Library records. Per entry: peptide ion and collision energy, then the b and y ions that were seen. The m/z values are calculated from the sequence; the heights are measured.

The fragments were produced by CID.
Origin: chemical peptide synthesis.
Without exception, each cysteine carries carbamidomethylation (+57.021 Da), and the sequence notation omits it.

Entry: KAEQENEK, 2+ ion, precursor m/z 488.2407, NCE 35
147.1128 66 y1
200.1394 83 b2
260.1241 44 y4 2+
276.1554 50 y2
293.6452 40 b5 2+
324.1534 106 y5 2+
329.1819 74 b3
390.1983 144 y3
415.1880 265 b7 2+
457.2405 91 b4
519.2409 144 y4
586.2831 213 b5
647.2995 234 y5
700.3260 85 b6
776.3421 581 y6
829.3687 126 b7
847.3792 999 y7

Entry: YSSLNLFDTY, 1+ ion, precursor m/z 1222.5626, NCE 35
398.1558 25 y3
451.2187 22 b4
545.2242 39 y4
565.2617 105 b5
658.3083 83 y5
678.3457 417 b6
772.3512 260 y6
825.4141 589 b7
885.4352 72 y7
940.4411 703 b8
972.4673 107 y8
1041.4888 999 b9
1059.4993 27 y9

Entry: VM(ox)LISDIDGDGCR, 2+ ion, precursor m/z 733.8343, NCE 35
247.1111 136 b2
335.1496 13 y2
340.1268 6 y6 2+
360.1952 290 b3
392.1711 105 y3
454.1823 14 y8 2+
473.2792 263 b4
507.1980 35 y4
554.2404 12 y10 2+
560.3112 62 b5
564.2195 199 y5
610.7824 38 y11 2+
675.3382 123 b6
679.2464 367 y6
684.3001 93 y12 2+
788.4222 126 b7
792.3305 137 y7
903.4492 124 b8
907.3574 255 y8
960.4706 10 b9
994.3895 999 y9
1075.4976 72 b10
1107.4735 272 y10
1132.5190 14 b11
1220.5576 411 y11
1292.5497 25 b12
1367.5930 4 y12